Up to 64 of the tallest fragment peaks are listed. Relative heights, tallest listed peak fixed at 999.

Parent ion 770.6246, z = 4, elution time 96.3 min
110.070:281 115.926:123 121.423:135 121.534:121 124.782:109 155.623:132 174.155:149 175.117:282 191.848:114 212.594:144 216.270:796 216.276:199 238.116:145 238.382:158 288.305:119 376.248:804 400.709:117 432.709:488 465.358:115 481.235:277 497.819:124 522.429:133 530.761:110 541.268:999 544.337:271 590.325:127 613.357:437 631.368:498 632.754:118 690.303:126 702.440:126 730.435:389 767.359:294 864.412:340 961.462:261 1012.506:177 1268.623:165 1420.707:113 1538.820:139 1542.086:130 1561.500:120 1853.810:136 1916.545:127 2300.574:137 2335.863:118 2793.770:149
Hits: {"[TMTpro]-APASVLPAAT[Phospho]PRQS[Phospho]LGHPPPEPGPDR": "90%"}
Formula: C123[13C]7H210N36[15N]2O44P2; Monoisotopic mass: 3078.5014 Da; Precursor error: -10.4 ppm; Explained intensity: 57%; Bonds covered: 11 of 25; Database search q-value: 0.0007; Source protein: cAMP-dependent protein kinase type II-alpha regulatory subunit (PRKAR2A, P13861); Protein positions: 45-70; Taxon: Homo sapiens
Labelled peaks:
| m/z | ion |
|---|---|
| 175.117 | y1 |
| 541.268 | y5 |
| 767.359 | y7 |
| 864.412 | y8 |
| 432.709 | y8^2 |
| 961.462 | y9 |
| 481.235 | y9^2 |
| 1268.623 | y12 |
| 690.303 | y18^3 |
| 376.248 | b1 |
| 544.337 | b3 |
| 631.368 | b4 |
| 730.435 | b5 |
| 613.357 | b4-H2O |
| 702.440 | a5 |
| 110.070 | imm H |

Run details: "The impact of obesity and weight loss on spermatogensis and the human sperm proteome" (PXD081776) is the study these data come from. This one is from Homo sapiens. Obese participants were followed before and 3 and 6 months after bariatric surgery, and compared with normal-weight controls. Sperm and seminal fluid proteomes and phosphoproteomes were measured with TMT labelling. The peptides come from proteins digested with trypsin. Spectra were recorded on Q Exactive using HCD fragmentation.